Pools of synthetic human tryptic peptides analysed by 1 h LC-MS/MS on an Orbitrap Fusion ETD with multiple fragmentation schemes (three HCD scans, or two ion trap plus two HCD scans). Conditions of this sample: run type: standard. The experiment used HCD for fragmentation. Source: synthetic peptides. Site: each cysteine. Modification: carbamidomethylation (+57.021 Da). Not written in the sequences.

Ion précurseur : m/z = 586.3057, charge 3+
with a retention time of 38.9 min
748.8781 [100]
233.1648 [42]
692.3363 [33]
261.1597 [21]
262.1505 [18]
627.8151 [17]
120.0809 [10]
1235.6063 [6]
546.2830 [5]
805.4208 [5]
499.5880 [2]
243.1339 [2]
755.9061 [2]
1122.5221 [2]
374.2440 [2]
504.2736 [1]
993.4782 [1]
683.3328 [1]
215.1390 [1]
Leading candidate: FIIEYYNIRPADSR, probable
Formula: C81H121N21O23 | Theoretical neutral mass: 1755.8944 Da | Matched intensity: 95%
Matched peaks: 120.08: F immonium | 215.14: internal-IE-CO | 233.16: a2 | 243.13: internal-IE | 261.16: b2 | 262.15: y2 | 374.24: b3 | 499.59: y12+++ | 546.28: y9++ | 627.82: y10++ | 683.33: y11-H2O++ | 692.34: y11++ | 748.88: y12++ | 805.42: y13++